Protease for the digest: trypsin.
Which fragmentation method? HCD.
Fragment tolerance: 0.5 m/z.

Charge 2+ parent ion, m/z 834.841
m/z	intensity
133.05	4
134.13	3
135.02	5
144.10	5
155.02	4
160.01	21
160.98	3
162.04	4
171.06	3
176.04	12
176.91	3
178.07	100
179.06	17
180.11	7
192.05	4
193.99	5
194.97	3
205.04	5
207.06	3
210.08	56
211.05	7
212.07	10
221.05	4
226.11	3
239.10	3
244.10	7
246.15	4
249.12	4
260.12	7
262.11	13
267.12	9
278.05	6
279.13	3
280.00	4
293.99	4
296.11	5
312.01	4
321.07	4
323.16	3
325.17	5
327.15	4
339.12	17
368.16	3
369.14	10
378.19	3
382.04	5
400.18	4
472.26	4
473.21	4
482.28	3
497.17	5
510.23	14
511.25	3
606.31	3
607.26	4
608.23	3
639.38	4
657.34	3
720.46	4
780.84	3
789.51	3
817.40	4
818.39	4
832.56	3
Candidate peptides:
1) HEENPINPGVDQC[Carbamidomethyl]C[Carbamidomethyl] (fair, 80%)
2) anything else (speculative, 20%)
Annotated peaks: y(2) 339.12, b(2) 267.12, b(4) 510.23, b(5) 607.26, y(2)-18 321.07, b(2)-18 249.12, b(3)-18 378.19, a(2) 239.10, a(3) 368.16, a(4) 482.28, b(4) iso1 511.25